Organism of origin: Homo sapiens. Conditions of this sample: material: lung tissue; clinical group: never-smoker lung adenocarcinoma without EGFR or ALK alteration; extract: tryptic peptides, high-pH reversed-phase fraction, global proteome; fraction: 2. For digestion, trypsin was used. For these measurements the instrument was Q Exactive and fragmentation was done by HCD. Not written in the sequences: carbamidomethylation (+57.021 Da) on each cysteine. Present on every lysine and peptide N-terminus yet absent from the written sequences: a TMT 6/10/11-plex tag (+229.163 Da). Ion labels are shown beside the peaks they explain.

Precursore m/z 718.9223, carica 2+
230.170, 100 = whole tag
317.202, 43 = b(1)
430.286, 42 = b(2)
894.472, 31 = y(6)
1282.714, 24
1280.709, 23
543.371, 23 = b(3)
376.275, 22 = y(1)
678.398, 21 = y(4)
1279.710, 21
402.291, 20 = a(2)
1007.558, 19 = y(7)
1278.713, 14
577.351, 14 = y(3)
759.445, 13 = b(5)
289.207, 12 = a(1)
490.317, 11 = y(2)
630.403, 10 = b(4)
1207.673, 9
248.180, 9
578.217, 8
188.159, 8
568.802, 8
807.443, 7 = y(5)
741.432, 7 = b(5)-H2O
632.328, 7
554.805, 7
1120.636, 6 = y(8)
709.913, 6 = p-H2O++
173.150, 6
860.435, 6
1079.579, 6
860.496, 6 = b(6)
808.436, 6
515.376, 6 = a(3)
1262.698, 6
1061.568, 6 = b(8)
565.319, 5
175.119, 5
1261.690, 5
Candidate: SIISETSNK - 0.99
Error: +0.9 ppm | Matched intensity: 70% | Cleavages seen: 8 of 8 | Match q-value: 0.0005 | Source protein: Coiled-coil domain-containing protein 90B, mitochondrial (CCDC90B, Q9GZT6) | Protein positions: 204-212 | Organism: Homo sapiens | Order taken from the database: none